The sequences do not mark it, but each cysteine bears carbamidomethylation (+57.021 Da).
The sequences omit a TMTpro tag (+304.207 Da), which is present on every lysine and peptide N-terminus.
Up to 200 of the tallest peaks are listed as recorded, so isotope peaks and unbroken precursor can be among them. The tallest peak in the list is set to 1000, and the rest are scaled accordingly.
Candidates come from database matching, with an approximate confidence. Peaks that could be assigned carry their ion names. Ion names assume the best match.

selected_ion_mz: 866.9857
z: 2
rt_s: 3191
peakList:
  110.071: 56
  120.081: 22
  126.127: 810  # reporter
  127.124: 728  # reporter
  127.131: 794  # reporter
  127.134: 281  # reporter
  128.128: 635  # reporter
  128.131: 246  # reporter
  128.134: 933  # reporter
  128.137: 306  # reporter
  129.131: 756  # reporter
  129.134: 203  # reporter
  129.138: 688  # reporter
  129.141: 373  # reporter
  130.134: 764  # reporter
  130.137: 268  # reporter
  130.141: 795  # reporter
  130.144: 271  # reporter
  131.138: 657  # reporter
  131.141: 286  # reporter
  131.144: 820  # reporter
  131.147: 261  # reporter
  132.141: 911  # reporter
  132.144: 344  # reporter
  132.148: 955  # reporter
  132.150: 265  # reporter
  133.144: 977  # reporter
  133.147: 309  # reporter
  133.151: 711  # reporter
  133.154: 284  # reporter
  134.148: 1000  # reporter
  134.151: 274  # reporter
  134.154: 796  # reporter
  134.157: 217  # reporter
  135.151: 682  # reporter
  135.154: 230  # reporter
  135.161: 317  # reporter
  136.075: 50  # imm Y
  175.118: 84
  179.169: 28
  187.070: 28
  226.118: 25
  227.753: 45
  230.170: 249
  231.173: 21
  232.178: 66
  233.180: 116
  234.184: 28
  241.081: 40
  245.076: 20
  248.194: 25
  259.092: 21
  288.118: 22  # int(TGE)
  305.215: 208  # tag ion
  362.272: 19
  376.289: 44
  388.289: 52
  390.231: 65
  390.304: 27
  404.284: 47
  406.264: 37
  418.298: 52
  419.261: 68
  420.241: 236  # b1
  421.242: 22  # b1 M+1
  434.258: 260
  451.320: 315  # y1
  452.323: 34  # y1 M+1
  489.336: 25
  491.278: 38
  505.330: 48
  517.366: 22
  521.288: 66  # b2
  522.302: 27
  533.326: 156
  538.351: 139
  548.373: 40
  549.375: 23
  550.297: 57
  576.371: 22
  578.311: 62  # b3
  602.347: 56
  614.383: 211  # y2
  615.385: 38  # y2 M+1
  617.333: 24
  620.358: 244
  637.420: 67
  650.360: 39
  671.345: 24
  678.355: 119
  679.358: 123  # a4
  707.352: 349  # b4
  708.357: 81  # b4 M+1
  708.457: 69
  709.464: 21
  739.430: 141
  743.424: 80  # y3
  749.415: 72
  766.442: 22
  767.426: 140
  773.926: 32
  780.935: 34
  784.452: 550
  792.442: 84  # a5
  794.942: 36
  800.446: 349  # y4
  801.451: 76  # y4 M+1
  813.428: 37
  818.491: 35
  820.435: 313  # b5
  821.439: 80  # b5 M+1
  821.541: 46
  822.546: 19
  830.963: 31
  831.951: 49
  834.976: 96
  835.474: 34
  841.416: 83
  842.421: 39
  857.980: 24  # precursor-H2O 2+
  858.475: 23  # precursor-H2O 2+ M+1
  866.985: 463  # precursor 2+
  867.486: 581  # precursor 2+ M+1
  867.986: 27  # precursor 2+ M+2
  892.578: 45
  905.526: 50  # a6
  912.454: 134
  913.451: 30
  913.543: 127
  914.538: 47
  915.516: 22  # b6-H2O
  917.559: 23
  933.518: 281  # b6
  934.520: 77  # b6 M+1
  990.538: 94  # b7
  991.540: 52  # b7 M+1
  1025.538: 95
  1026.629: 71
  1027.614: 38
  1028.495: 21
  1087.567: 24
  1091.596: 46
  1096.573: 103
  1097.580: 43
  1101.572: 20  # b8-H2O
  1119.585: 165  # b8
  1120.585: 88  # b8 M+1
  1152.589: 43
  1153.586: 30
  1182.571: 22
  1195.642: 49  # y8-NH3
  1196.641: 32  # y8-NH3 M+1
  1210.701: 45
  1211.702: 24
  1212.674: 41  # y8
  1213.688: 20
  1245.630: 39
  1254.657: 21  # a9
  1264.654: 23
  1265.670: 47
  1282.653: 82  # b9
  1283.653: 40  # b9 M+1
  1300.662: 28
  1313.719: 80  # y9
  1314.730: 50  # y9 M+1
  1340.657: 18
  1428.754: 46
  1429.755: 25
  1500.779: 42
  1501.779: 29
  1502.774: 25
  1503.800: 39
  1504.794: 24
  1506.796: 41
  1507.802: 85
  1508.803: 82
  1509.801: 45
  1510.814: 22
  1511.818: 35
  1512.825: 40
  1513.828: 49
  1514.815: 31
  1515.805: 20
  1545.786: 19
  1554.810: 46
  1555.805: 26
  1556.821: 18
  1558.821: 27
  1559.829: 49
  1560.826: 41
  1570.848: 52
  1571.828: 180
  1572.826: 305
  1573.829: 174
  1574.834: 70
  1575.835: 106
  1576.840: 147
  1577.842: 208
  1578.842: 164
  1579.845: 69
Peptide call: DTGELLGEYK
Posterior probability: 99%
Mods: only the fixed ones
Formula: C65[13C]14H127N13[15N]4O25
Precursor error: +1.6 ppm
Intensity explained: 76%
Organism: Homo sapiens
Measured neutral mass: 1731.957 Da

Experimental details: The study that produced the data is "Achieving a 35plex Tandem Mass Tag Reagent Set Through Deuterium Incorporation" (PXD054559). The sample was taken from Homo sapiens. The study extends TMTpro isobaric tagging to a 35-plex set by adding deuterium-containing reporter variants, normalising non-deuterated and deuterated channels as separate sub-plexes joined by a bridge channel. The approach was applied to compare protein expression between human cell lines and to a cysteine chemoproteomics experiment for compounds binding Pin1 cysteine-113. The sample: material: cells. Peptides were produced with trypsin as the protease. The method of fragmentation was HCD.